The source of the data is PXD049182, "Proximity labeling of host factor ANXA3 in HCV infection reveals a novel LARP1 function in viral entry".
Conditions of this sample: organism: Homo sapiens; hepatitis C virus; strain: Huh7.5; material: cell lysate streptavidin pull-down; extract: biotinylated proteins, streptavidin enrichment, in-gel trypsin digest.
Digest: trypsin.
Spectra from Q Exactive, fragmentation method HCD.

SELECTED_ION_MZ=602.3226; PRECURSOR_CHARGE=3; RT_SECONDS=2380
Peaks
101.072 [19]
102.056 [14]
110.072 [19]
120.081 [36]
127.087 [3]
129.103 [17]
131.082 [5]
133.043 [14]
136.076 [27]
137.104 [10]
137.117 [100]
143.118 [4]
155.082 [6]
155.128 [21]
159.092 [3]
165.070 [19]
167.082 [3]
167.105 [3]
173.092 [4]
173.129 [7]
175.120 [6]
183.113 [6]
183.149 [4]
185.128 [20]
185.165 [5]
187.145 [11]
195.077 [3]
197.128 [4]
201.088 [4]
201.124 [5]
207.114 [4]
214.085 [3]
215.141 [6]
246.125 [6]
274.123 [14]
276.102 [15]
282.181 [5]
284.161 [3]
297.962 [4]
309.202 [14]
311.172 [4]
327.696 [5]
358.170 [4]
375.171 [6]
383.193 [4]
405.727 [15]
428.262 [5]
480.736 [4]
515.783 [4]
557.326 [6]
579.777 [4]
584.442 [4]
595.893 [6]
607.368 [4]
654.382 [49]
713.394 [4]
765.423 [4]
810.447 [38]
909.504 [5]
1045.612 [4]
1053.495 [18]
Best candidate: M(+15.99)QVGGDGVK(+8.01)VPGIDATTK(+8.01)
Conf.: probable, 90%
Modified residues: oxidation on M1, a heavy SILAC label on K9 and a heavy SILAC label on K18 | Calculated mass: 1803.9371 Da | Precursor error: +4.9 ppm | Bonds covered: 6 of 17 | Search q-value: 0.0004 | Observed mass: 1803.946 Da | Order not fixed by the main ion series: M1-Q2, G4-V10, G12-D14, A15-T17
Peaks accounted for: 101.072 (immonium Q) | 137.117 (y1-H2O) | 155.128 (y1) | 276.102 (b2) | 311.172 (b3-CH4SO) | 375.171 (b3) | 405.727 (y8++) | 428.262 (y4) | 713.394 (y7) | 765.423 (y16++) | 810.447 (y8)